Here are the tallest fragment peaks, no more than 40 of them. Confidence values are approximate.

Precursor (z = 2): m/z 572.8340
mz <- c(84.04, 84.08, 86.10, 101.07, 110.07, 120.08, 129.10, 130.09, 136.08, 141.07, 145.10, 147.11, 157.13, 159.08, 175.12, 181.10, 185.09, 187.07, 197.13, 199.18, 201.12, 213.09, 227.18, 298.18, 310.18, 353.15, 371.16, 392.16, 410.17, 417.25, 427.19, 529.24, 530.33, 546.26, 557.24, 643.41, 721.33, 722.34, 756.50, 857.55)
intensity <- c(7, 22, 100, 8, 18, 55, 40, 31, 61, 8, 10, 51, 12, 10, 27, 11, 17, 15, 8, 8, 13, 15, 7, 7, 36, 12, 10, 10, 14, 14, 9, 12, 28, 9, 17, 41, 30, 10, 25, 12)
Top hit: ADTTLLIIER
Match confidence: almost certain
Modified residues: none | Molecular formula: C50H89N13O17 | Monoisotopic mass: 1143.6499 Da | Mass error: +3.1 ppm | Intensity explained: 34% | Backbone bonds with an ion: 7 of 9 | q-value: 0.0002 | Source protein: Vacuolar protein sorting-associated protein 45 (vps-45, H2KYN0) | Position in protein: 209-218 | Observed mass: 1143.653 Da | Order not shown by the fragments: A1-D2, I8-E9
Fragment ions: 84.04 = immonium E-18, 86.10 = immonium L/I, 159.08 = a2, 175.12 = y1, 187.07 = b2, 371.16 = b4-18, 417.25 = y3, 530.33 = y4, 643.41 = y5, 756.50 = y6, 857.55 = y7

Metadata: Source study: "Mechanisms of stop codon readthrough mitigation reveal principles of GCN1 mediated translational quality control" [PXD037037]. Species listed for the study: Caenorhabditis elegans and Homo sapiens. The digest was prepared with trypsin. Spectra were recorded on Q Exactive HF using HCD fragmentation.